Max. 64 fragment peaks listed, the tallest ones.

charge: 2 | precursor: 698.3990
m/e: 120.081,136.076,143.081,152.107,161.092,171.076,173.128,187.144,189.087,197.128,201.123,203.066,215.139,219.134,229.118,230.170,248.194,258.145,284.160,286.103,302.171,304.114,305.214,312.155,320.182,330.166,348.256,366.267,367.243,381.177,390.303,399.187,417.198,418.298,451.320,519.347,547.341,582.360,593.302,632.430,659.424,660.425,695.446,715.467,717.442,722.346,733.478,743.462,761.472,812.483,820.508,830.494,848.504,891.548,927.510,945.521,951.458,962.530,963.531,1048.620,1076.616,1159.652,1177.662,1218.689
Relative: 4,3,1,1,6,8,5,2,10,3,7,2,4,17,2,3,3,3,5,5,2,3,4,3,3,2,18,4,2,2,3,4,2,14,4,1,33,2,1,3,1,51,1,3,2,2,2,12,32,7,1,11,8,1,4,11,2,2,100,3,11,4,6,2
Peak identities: y2+ (219.134), y3+ (320.182), b1+ (418.298), b2+ (547.341), b3+ (660.425), b4+ (761.472), b5+ (848.504), b6+ (963.531), b7+ (1076.616), b8+ (1177.662), y2-H2O+ (201.123), y3-H2O+ (302.171), b4-H2O+ (743.462), b5-H2O+ (830.494), b6-H2O+ (945.521), b8-H2O+ (1159.652), a1+ (390.303), a2+ (519.347), a3+ (632.430), a4+ (733.478), a5+ (820.508), a7+ (1048.620), internal TS-CO (161.092), internal TS-H2O (171.076), internal LT-CO (187.144), internal TS (189.087), internal LT-H2O (197.128), internal SD (203.066), internal LT (215.139), internal DL (229.118), internal TSD-H2O (286.103), internal TSD (304.114), internal DLT-H2O (312.155), internal DLT (330.166), internal LTSD (417.198), intact tag (305.214)
Potential peptides:
#1 [+304.2071]-IELTSDLTSL (confident, 99%)
Theoretical neutral mass: 1394.7829 Da
Precursor mass error: +0.4 ppm
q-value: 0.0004
Protein match: Matrix remodeling associated 7 (Mxra7, F1M1U0)
Neutral mass: 1394.783 Da
Order taken from the database: S9-L10

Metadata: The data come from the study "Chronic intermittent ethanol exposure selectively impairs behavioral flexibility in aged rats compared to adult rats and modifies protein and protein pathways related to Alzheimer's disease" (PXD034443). Sample: Rattus norvegicus. Enzyme used for proteolysis: trypsin. Instrument: Q Exactive HF.